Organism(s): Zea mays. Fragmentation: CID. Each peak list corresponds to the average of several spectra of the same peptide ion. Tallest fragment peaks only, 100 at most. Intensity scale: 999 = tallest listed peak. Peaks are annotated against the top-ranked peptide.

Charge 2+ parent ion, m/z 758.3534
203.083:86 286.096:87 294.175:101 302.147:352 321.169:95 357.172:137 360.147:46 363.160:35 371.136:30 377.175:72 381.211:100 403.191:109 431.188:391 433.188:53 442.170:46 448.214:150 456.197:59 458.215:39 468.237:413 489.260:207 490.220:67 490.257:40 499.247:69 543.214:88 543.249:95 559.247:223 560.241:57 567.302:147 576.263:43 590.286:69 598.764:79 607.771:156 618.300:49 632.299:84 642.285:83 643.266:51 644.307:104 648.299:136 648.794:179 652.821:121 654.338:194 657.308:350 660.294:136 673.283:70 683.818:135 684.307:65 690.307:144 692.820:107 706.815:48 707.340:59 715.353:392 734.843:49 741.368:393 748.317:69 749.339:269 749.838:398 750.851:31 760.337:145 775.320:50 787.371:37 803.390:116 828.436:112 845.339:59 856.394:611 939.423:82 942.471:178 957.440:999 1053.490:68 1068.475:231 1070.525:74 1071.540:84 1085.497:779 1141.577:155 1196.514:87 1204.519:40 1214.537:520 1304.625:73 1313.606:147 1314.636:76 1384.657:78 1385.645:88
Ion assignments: y(9) at 957.440 | y(10) at 1085.497 | y(8) at 856.394 | y(11) at 1214.537 | y(4) at 468.237 | prec-NH3++ at 749.838 | y(7) at 741.368 | b(4) at 431.188 | b(3) at 302.147 | y(12)++ at 657.308 | prec-H2O++ at 749.339 | y(10)-NH3 at 1068.475 | b(5) at 559.247 | y(6) at 654.338 | y(12)-NH3++ at 648.794 | y(11)++ at 607.771 | y(12) at 1313.606 | y(5) at 567.302 | VEQ internal at 357.172 | b(6) at 660.294 | y(12)-H2O++ at 648.299 | y(13)-H2O++ at 683.818 | a(4) at 403.191 | y(13)++ at 692.820 | y(2) at 294.175 | y(3) at 381.211 | y(10)++ at 543.249 | y(13) isotope at 1385.645 | y(11)-H2O at 1196.514 | b(2) at 203.083 | a(6) at 632.299 | b(6)-H2O at 642.285 | y(9)-H2O at 939.423 | y(11)-H2O++ at 598.764 | y(13) at 1384.657 | y(13)-NH3++ at 684.307 | b(5) isotope at 560.241 | b(6)-NH3 at 643.266 | b(7) at 775.320 | VEQT internal at 458.215
What it could be:
1. MAVEQTDSSVSSFK 0.99
Mods: none
Chemical formula: C63H102N16O25S
Share of listed intensity explained: 71%
Backbone bonds with an ion: 12 of 13
Order not fixed by the main ion series: F13-K14